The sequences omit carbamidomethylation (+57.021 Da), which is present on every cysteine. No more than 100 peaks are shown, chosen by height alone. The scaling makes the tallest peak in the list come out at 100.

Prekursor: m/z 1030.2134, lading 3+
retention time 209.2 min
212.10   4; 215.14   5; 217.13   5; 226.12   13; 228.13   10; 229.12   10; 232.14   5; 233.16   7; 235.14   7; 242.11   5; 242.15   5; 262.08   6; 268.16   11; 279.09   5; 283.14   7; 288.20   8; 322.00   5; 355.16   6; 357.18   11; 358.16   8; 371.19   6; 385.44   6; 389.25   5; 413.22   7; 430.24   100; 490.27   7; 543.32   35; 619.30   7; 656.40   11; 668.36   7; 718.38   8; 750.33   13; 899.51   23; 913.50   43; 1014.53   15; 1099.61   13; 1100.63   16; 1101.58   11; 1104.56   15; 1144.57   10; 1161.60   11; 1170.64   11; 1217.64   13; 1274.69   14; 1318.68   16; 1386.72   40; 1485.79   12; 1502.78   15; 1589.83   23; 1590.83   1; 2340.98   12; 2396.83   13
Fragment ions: 232.14 y2 +GR, 430.24 y4 +PT, 543.32 y5 +L, 656.40 y6 +L, 913.50 y8 +EQ, 1099.61 y10 +SV, 1170.64 y11 +A, 1386.72 y13 +DT, 1485.79 y14 +V, 1014.53 y19++, 490.27 b4, 619.30 b5 +E, 413.22 y4-NH3, 235.14 a2, 215.14 internal-TI, 226.12 internal-PQ, 228.13 internal-VQ, 229.12 internal-ID, 242.15 internal-QL, 268.16 internal-IGP, 283.14 internal-GPQ, 357.18 internal-VQE, 371.19 internal-QEL
Shortlist:
  YVVQELIDTIGPQFVDTASVEQLLPTGR 0.90
Calculated mass: 3087.6128 Da | Matched intensity: 57% | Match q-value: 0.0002 | Residues the ladder does not order: Y1-Q4, L6-T9, I10-F14, D16-T17, S19-V20, E21-Q22, P25-T26, G27-R28

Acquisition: The sample originates from Schistosoma mansoni. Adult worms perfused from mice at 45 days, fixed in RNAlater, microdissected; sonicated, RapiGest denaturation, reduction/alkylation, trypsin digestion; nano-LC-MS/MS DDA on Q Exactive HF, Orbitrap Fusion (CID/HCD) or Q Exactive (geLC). The sample: material: male head; time: adult, 45 days after mouse infection; sex: male. Protease: trypsin.